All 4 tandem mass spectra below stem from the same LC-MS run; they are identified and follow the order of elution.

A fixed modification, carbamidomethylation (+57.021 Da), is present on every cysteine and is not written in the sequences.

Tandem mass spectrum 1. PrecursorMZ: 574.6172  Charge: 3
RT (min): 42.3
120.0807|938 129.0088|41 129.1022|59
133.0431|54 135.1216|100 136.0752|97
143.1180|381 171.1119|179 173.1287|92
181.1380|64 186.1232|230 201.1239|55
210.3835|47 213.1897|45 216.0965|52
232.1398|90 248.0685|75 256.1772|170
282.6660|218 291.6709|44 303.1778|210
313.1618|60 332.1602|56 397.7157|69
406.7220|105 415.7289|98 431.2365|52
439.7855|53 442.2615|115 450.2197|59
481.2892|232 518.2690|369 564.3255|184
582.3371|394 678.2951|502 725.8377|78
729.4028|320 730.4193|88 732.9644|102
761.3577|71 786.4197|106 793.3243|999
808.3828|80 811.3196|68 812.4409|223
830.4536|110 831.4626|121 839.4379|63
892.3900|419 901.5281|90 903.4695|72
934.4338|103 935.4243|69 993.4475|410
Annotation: 232.1398 -> y2, 303.1778 -> y3, 431.2365 -> y4, 518.2690 -> y5, 678.2951 -> y6, 793.3243 -> y7, 892.3900 -> y8, 993.4475 -> y9, 256.1772 -> b2, 481.2892 -> b4, 582.3371 -> b5, 291.6709 -> b5 2+, 729.4028 -> b6, 830.4536 -> b7, 415.7289 -> b7 2+, 120.0807 -> b2-NH3 2+, 564.3255 -> b5-H2O, 282.6660 -> b5-H2O 2+, 812.4409 -> b7-H2O, 406.7220 -> b7-H2O 2+, 173.1287 -> internal TV-CO, 201.1239 -> internal TV, 216.0965 -> internal SQ, 248.0685 -> internal CS, 133.0431 -> imm. C(cam)
Assignment: RVPQTFTVDCSQAGR (confidence 99%)
Share of listed intensity explained: 70%

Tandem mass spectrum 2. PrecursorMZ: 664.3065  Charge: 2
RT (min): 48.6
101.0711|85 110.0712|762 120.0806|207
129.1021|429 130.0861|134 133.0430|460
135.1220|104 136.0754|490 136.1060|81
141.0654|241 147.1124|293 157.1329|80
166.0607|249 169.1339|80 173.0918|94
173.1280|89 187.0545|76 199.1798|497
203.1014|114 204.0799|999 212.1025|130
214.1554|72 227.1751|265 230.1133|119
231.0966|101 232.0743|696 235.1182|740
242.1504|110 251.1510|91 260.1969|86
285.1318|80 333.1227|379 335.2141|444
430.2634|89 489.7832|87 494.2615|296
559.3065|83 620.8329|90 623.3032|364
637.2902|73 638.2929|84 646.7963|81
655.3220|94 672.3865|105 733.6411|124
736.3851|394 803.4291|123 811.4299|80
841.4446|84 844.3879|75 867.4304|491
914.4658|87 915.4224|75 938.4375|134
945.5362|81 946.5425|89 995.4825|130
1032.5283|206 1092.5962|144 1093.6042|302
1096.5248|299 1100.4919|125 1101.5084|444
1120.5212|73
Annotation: 147.1124 -> y1, 260.1969 -> y2, 494.2615 -> y4, 623.3032 -> y5, 736.3851 -> y6, 867.4304 -> y7, 995.4825 -> y8, 1096.5248 -> y9, 232.0743 -> b2, 333.1227 -> b3, 129.1021 -> y1-H2O, 130.0861 -> y1-NH3, 430.2634 -> y4-CH4SO, 559.3065 -> y5-CH4SO, 672.3865 -> y6-CH4SO, 803.4291 -> y7-CH4SO, 1032.5283 -> y9-CH4SO, 133.0430 -> a1, 204.0799 -> a2, 101.0711 -> imm. Q
Assignment: CATQMLESM[Oxidation]IK (confidence 99%)
Share of listed intensity explained: 44%

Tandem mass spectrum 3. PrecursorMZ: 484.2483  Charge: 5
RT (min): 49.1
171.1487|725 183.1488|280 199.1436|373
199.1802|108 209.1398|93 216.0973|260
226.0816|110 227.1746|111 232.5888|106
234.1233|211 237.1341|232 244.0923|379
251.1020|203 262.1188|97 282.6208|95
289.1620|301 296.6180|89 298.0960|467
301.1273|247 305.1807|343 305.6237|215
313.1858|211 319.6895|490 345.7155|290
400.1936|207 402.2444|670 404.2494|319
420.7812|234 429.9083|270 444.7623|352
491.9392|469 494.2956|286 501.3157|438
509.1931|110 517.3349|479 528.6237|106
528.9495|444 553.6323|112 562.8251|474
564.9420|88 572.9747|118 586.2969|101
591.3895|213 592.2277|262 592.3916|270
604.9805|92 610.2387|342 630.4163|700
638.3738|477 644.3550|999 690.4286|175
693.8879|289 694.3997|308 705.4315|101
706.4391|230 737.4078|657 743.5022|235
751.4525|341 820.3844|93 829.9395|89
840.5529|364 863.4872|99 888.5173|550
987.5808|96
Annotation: 289.1620 -> y3, 402.2444 -> y4, 501.3157 -> y5, 638.3738 -> y6, 319.6895 -> y6 2+, 751.4525 -> y7, 888.5173 -> y8, 444.7623 -> y8 2+, 987.5808 -> y9, 494.2956 -> y9 2+, 562.8251 -> y10 2+, 644.3550 -> y11 2+, 429.9083 -> y11 3+, 693.8879 -> y12 2+, 737.4078 -> y13 2+, 491.9392 -> y13 3+, 829.9395 -> y15 2+, 553.6323 -> y15 3+, 199.1436 -> b2, 313.1858 -> b3, 171.1487 -> a2, 209.1398 -> internal HV-CO, 216.0973 -> internal QS, 226.0816 -> internal NE-H2O, 237.1341 -> internal HV, 244.0923 -> internal NE, 301.1273 -> internal YH, 400.1936 -> internal VYH
Assignment: VVNEGSDGGQSVYHVHLHVLGGR picked at isotope +1 (confidence 90%)
Share of listed intensity explained: 56%

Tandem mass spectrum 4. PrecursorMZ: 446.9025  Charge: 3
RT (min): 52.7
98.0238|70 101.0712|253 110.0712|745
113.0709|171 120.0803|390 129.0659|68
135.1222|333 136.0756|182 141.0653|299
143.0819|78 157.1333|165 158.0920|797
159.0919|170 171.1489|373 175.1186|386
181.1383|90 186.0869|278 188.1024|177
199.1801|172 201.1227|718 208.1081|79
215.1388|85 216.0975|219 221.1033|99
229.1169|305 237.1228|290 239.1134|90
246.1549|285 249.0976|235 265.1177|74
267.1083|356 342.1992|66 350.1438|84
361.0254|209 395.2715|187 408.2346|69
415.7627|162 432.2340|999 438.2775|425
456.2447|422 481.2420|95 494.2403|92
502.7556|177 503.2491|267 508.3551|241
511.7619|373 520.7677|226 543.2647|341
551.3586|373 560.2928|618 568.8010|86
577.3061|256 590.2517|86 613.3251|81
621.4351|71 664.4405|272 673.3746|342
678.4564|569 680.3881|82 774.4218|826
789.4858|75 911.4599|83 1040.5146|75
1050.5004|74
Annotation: 175.1186 -> y1, 246.1549 -> y2, 432.2340 -> y3, 560.2928 -> y4, 673.3746 -> y5, 774.4218 -> y6, 456.2447 -> y7 2+, 1040.5146 -> y8, 520.7677 -> y8 2+, 577.3061 -> y9 2+, 186.0869 -> b2, 208.1081 -> y3-NH3 2+, 543.2647 -> y4-NH3, 511.7619 -> y8-H2O 2+, 568.8010 -> y9-NH3 2+, 158.0920 -> a2, 215.1388 -> internal TI, 221.1033 -> internal HT-H2O, 239.1134 -> internal HT, 249.0976 -> internal EH-H2O, 267.1083 -> internal EH, 481.2420 -> internal IEHT, 101.0712 -> imm. Q, 110.0712 -> imm. H, 159.0919 -> imm. W
Assignment: [Carbamyl]-AAIEHTIQWAR (confidence 99%)
Share of listed intensity explained: 52%

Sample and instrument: In terms of species, the sample is from Homo sapiens. Experimental condition: strain: HCA2-hTert; material: primary fibroblasts; genotype: ATG7 knockout; treatment: heavy SILAC labeling (13C6 Arg, 13C6 Lys); time: 6 days of labeling; medium: SILAC MEM with 15% dialyzed FBS; setting: confluent quiescent culture. Fragmentation method: HCD.